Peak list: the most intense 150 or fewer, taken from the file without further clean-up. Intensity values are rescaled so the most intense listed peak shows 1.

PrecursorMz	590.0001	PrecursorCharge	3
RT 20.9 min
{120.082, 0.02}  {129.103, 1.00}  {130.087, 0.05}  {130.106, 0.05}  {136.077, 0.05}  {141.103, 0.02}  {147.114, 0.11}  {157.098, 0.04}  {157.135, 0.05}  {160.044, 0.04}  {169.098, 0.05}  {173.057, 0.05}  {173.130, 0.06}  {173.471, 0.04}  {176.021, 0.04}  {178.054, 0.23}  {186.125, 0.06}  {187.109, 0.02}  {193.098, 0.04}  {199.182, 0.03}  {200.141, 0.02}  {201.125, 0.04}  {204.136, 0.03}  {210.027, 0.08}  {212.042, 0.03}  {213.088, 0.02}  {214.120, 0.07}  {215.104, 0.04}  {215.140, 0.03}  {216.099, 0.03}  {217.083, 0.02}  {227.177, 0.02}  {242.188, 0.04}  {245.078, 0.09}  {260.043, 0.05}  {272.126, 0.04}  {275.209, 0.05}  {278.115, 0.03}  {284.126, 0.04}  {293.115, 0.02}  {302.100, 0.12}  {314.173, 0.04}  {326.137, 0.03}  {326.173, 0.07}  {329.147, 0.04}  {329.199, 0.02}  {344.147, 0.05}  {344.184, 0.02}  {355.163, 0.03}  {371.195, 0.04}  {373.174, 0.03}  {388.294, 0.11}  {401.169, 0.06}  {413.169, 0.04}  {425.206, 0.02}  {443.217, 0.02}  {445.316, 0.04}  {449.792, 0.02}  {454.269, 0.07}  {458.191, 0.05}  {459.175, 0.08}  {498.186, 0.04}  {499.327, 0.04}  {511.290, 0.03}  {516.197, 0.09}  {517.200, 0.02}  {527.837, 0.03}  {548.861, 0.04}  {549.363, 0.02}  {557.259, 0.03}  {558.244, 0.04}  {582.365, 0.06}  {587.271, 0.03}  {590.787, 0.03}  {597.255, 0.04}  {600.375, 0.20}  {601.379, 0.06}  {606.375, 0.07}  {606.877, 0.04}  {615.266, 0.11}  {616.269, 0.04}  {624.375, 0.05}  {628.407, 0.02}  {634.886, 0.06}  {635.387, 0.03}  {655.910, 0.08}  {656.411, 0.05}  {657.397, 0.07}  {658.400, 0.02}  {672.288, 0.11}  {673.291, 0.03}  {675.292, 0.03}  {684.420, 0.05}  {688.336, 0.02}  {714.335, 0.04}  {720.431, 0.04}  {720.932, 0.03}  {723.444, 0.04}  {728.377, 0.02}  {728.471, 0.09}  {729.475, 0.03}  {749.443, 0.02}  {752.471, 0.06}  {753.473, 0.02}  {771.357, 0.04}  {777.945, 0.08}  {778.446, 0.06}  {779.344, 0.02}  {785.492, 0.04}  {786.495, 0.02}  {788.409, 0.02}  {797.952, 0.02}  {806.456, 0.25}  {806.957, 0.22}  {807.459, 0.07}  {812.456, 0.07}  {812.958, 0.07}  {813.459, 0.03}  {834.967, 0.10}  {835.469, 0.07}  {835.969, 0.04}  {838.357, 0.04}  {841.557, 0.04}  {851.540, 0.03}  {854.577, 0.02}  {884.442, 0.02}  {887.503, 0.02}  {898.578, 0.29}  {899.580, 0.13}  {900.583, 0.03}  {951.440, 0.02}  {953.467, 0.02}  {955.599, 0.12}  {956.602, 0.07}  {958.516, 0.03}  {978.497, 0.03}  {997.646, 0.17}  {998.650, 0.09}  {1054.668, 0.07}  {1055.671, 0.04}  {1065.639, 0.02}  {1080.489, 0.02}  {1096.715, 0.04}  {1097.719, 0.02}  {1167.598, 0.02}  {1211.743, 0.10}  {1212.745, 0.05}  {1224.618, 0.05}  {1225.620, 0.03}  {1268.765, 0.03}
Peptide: (+57.02)-VGDEVDVVGIKPDIKK
Reliability: 0.85
Modifications: carbamidomethylation on the N-terminus
Formula: C78H134N20O26
Error: +0.4 ppm
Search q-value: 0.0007
Measured neutral mass: 1766.978 Da
Fragment ions:
129.103: a1
130.087: y1-NH3
130.106: a1 13C
147.114: y1
157.098: b1
173.057: internal GD
186.125: a2
187.109: internal VD-CO
213.088: internal PD
214.120: b2
215.104: internal VD
217.083: internal DE-CO
242.188: internal IK
245.078: internal DE
275.209: y2
302.100: internal GDE
314.173: internal VDV
326.137: internal DEV-H2O
326.173: internal PDI
329.147: b3
344.147: internal DEV
371.195: internal DVVG
388.294: y3
401.169: internal GDEV
443.217: internal EVDV
449.792: y8++
454.269: internal IKPD
458.191: b4
459.175: internal DEVD
499.327: y9++
548.861: y10++
549.363: y10++ 13C
557.259: b5
582.365: y5-H2O
600.375: y5
601.379: y5 13C
606.375: y11++
606.877: y11++ 13C
655.910: y12++
656.411: y12++ 13C
672.288: b6
673.291: b6 13C
720.431: y13++
720.932: y13++ 13C
728.471: y6
729.475: y6 13C
771.357: b7
777.945: y14++
778.446: y14++ 13C
806.456: y15++
806.957: y15++ 13C
807.459: y15++ 13C2
841.557: y7
898.578: y8
899.580: y8 13C
900.583: y8 13C2
997.646: y9
998.650: y9 13C
1096.715: y10
1097.719: y10 13C
1211.743: y11
1212.745: y11 13C

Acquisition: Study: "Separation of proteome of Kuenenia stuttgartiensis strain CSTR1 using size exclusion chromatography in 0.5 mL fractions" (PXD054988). Derived from Candidatus Kuenenia stuttgartensis. Recorded for this sample: run type: fraction series; strain: CSTR1; material: cell extract; extract: size exclusion fraction F17 (0.5 mL); fraction: F17. The digest was prepared with trypsin. Spectra were recorded on Orbitrap Fusion using HCD fragmentation.